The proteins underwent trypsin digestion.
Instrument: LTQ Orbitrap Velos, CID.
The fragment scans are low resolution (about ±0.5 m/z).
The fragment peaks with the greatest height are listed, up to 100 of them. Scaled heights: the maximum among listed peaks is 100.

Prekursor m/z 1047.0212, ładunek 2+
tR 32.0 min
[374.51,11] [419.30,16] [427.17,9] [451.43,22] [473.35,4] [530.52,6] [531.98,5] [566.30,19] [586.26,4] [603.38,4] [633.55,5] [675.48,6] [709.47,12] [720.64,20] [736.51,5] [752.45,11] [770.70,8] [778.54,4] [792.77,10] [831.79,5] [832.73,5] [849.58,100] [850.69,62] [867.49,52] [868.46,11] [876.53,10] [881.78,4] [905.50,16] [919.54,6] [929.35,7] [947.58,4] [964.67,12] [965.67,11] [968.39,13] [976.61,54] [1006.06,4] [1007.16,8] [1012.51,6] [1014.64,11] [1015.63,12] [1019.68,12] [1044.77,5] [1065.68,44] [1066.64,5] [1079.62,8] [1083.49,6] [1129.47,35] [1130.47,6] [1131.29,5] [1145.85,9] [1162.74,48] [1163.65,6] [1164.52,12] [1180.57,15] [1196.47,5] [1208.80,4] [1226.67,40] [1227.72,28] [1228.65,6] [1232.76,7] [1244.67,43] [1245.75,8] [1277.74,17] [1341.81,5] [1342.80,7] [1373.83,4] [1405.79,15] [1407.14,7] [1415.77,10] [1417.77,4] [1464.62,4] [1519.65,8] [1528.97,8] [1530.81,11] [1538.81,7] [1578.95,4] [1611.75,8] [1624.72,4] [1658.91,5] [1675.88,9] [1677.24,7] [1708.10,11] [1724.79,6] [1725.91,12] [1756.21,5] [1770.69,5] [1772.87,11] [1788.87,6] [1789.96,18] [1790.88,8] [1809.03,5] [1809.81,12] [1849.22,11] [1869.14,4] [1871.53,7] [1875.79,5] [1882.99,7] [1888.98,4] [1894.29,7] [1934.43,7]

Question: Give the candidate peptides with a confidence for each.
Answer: (itraq8)-NFGEDM(ox)DDERLK(itraq8) - 0.99

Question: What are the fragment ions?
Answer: y1 +K(itraq8) at 451.43, y3 +RL at 720.64, y4 +E at 849.58, y5 +D at 964.67, y6 +D at 1079.62, y7 +M(ox) at 1226.67, y8 +D at 1341.81, b1 +(itraq8)-N at 419.30, b2 +F at 566.30, b4 +GE at 752.45, b5 +D at 867.49, b6 +M(ox) at 1014.64, b7 +D at 1129.47, b8 +D at 1244.67, y5-NH3 at 947.58, y7-H2O at 1208.80, b11-H2O at 1624.72, y4 iso1 at 850.69, b5 iso1 at 868.46, b7 iso1 at 1130.47, y7 iso1 at 1227.72, b8 iso1 at 1245.75